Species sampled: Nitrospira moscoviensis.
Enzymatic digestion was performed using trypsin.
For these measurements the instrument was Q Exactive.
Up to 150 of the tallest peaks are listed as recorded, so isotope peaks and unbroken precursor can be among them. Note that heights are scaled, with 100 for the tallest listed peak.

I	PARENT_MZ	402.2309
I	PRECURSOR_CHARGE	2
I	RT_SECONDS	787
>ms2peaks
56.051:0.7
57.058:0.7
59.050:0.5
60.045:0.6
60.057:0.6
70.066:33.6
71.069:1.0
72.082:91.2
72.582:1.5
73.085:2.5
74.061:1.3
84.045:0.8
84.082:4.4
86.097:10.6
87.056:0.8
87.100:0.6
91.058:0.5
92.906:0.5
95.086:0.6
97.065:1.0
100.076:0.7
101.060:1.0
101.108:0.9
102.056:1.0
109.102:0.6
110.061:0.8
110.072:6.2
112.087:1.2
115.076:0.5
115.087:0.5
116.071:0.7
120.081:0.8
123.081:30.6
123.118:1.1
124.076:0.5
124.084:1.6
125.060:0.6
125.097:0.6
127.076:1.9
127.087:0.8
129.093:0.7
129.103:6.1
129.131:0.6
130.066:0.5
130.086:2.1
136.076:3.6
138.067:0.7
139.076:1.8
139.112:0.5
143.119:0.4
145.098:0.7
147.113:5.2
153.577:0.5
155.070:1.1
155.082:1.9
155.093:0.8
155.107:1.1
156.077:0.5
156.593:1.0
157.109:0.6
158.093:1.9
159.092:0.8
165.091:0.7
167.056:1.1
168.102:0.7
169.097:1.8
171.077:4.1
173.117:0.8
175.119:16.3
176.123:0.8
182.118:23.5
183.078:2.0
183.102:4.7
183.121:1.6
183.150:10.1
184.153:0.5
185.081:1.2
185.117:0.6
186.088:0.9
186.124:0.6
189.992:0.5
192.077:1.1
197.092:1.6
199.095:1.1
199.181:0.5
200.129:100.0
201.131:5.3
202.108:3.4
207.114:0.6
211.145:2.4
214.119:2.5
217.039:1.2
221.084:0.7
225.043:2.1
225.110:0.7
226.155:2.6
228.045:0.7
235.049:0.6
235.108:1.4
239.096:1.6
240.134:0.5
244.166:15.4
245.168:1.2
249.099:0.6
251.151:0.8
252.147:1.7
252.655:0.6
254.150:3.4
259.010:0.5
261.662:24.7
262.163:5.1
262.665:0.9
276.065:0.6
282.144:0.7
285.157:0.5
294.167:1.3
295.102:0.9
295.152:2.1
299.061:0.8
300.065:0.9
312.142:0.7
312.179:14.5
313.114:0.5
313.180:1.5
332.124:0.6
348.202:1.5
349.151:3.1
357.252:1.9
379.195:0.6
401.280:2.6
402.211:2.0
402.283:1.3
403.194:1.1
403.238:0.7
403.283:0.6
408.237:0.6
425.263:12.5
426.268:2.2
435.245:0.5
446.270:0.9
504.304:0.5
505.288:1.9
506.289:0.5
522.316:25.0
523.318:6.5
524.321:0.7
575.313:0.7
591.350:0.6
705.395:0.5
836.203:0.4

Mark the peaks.
70.066 [imm P] | 71.069 [imm P+i] | 72.082 [imm V] | 73.085 [imm V+i] | 84.045 [a1] | 86.097 [imm L/I] | 87.100 [imm L/I+i] | 110.072 [imm H] | 112.087 [imm R-NH3] | 155.082 [a2] | 157.109 [y1-H2O] | 158.093 [y1-NH3] | 175.119 [y1] | 176.123 [y1+i] | 183.078 [b2] | 183.150 [PL-CO internal] | 184.153 [PL-CO internal+i] | 211.145 [PL internal] | 251.151 [LH internal] | 254.150 [a3] | 261.662 [y4^2] | 262.163 [y4^2+i] | 262.665 [y4^2+2i] | 282.144 [b3] | 294.167 [y2-H2O] | 295.152 [y2-NH3] | 312.179 [y2] | 313.180 [y2+i] | 348.202 [PLH internal] | 379.195 [b4] | 408.237 [y3-NH3] | 425.263 [y3] | 426.268 [y3+i] | 504.304 [y4-H2O] | 505.288 [y4-NH3] | 506.289 [y4-NH3+i] | 522.316 [y4] | 523.318 [y4+i] | 524.321 [y4+2i]

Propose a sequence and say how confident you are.
(-17.03)-QAVPLHR [confident, 99%]